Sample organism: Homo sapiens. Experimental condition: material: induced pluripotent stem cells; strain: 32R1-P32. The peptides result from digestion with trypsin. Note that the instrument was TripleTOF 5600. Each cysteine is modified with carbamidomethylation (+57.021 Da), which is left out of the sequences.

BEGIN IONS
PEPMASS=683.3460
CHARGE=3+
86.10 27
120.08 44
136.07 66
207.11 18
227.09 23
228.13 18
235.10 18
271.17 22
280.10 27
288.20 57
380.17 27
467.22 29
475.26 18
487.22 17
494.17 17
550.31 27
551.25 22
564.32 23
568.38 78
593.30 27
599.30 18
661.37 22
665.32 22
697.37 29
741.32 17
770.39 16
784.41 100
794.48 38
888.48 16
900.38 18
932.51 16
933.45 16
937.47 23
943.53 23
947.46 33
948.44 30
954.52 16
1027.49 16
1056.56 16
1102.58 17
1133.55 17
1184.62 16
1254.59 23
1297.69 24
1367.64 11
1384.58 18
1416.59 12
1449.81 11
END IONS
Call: KNVLLPECFYSFFDLR
P(correct): 99%
Other possibilities: none
Elemental formula: C97H142N22O25S
Calculated mass: 2047.0237 Da
Precursor mass error: -3.7 ppm
Explained intensity: 43%
Cleavages seen: 8 of 15
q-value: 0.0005
Source protein: Epithelial splicing regulatory protein 1 (ESRP1, Q6NXG1)
Organism: Homo sapiens
Order not shown by the fragments: K1-L5, P6-E7, F12-D14
Explained peaks: 86.10 is imm L/I; 120.08 is imm F; 136.07 is imm Y; 271.17 is y2-NH3; 288.20 is y2; 568.38 is b5; 697.37 is y5; 784.41 is y6; 794.48 is b7; 937.47 is b15++; 947.46 is y7; 954.52 is b8